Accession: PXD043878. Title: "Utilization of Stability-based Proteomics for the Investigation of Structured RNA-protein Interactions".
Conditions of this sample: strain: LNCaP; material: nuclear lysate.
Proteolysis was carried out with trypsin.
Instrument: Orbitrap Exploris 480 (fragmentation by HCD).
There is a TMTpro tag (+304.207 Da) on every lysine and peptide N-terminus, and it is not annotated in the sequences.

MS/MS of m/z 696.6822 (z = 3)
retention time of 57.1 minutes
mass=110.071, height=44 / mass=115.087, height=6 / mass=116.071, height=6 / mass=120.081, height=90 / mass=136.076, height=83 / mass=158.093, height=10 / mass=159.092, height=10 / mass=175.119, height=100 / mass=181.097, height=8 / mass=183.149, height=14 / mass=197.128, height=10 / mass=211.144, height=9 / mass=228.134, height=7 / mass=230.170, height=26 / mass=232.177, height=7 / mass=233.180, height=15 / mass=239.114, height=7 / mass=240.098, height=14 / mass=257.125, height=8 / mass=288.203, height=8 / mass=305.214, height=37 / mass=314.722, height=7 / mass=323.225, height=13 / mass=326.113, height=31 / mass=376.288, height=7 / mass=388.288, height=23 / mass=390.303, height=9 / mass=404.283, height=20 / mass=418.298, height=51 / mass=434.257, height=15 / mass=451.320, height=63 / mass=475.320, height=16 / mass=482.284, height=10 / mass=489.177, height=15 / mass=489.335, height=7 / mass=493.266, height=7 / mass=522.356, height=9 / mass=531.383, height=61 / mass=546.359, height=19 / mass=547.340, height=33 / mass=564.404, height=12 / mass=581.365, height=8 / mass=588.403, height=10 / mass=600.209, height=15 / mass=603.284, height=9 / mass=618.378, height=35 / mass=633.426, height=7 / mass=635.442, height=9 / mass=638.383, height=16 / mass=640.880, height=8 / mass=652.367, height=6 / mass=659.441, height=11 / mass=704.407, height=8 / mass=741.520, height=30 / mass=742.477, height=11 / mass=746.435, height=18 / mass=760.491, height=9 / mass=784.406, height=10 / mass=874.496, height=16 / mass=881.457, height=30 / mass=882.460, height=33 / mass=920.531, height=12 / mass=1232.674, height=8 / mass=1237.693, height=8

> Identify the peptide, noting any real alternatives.
ELAQQVQQVAAEYC[Trioxidation]R
Match probability: 90%

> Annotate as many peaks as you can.
175.119 y1+, 136.076 immonium Y, 305.214 whole tag, 618.378 b3+, 547.340 b2+, 326.113 y2+, 746.435 b4+, 874.496 b5+, 434.257 b1+, 489.177 y3+, 600.209 y4-H2O+, 158.093 y1-NH3+

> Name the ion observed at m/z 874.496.
Ion b5+ is the peak at m/z 874.496: the first 5 residues (ELAQQ), charge 1+.

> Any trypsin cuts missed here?
Zero missed sites.

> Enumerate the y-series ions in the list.
y1, y2 and y3.

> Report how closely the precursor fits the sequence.
The theoretical value, m/z 696.6832, yields a relative error of -1.5 ppm.